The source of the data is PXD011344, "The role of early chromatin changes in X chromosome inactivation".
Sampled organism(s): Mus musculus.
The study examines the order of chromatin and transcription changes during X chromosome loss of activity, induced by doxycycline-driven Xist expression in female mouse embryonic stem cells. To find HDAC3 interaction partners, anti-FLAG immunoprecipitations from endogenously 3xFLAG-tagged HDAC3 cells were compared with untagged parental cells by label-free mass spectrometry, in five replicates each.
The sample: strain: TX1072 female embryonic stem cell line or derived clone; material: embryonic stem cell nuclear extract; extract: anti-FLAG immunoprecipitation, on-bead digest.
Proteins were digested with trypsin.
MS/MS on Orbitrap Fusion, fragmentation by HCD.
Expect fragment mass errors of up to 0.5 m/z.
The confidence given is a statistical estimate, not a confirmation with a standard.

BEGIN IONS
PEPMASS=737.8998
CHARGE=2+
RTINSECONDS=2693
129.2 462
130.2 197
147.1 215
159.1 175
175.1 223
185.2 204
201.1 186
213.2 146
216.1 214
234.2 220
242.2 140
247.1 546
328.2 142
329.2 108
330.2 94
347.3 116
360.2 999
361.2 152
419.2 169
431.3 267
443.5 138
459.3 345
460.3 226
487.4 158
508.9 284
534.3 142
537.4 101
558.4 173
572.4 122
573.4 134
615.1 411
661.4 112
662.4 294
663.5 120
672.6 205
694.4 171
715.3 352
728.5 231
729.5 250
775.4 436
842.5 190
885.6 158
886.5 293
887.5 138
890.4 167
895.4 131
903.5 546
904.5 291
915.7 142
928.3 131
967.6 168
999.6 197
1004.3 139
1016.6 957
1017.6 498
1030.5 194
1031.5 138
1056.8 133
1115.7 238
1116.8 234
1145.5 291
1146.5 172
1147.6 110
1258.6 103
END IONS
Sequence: MDLVLQLKDNASK
Estimated probability: 99%
Molecular formula: C63H111N17O21S | Calculated monoisotopic mass: 1473.7861 Da | Intensity explained: 59% | Species: Mus musculus | Neutral mass: 1473.785 Da | Order not shown by the fragments: N10-A11
Labelled peaks: 147.1 y1 +K, 234.2 y2 +S, 419.2 y4 +NA, 534.3 y5 +D, 662.4 y6 +K, 775.4 y7 +L, 903.5 y8 +Q, 1016.6 y9 +L, 508.9 y9^2+, 1115.7 y10 +V, 558.4 y10^2+, 615.1 y11^2+ +L, 672.6 y12^2+ +D, 247.1 b2 +MD, 360.2 b3 +L, 459.3 b4 +V, 572.4 b5 +L, 129.2 y1-H2O, 216.1 y2-H2O, 886.5 y8-NH3, 999.6 y9-NH3, 431.3 a4, 361.2 b3 M+1, 663.5 y6 M+1, 887.5 y8-NH3 M+1, 904.5 y8 M+1, 1017.6 y9 M+1